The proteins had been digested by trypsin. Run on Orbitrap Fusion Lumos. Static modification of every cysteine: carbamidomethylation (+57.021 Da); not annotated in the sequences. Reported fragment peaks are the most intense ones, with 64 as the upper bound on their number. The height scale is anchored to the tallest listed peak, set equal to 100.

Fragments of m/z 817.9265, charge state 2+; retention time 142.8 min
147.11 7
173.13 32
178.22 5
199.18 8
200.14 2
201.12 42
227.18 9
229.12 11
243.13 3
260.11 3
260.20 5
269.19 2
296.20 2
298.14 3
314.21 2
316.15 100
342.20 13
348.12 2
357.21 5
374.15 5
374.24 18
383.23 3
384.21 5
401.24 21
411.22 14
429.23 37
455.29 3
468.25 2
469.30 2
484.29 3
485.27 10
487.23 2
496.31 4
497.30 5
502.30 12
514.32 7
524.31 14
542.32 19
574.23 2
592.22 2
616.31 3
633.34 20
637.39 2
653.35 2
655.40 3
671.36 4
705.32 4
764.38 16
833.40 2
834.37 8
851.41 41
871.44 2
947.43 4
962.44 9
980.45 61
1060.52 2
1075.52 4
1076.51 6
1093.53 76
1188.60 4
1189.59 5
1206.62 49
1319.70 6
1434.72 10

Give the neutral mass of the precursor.
1633.838 Da, i.e. (m/z − 1.00728) × 2.

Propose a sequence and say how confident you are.
1. SLDILLESMMQNLK: firm

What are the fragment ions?
| m/z | ion |
|---|---|
| 147.11 | y1 |
| 173.13 | a2 |
| 199.18 | internal IL-28 |
| 201.12 | b2 |
| 227.18 | internal IL |
| 229.12 | internal LD |
| 243.13 | internal LE |
| 260.11 | internal MQ |
| 260.20 | y2 |
| 298.14 | b3-18 |
| 316.15 | b3 |
| 342.20 | internal LDI |
| 348.12 | internal ESM |
| 357.21 | y3-17 |
| 374.15 | internal MQN |
| 374.24 | y3 |
| 401.24 | a4 |
| 411.22 | b4-18 |
| 429.23 | b4 |
| 455.29 | internal LDIL |
| 469.30 | internal ILLE |
| 484.29 | y4-18 |
| 485.27 | y4-17 |
| 487.23 | internal MQNL |
| 502.30 | y4 |
| 514.32 | a5 |
| 524.31 | b5-18 |
| 542.32 | b5 |
| 616.31 | y5-17 |
| 633.34 | y5 |
| 637.39 | b6-18 |
| 655.40 | b6 |
| 764.38 | y6 |
| 833.40 | y7-18 |
| 851.41 | y7 |
| 962.44 | y8-18 |
| 980.45 | y8 |
| 1075.52 | y9-18 |
| 1076.51 | y9-17 |
| 1093.53 | y9 |
| 1188.60 | y10-18 |
| 1189.59 | y10-17 |
| 1206.62 | y10 |
| 1319.70 | y11 |
| 1434.72 | y12 |

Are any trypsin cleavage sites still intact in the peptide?
There are none.

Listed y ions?
y1, y2, y3, y4, y5, y6, y7, y8, y9, y10, y11 and y12.

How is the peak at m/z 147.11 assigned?
Assignment for m/z 147.11: y1, i.e. the last residue (K), charge 1+.

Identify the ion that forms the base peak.
m/z 316.15: b3, the first 3 residues (SLD), charge 1+.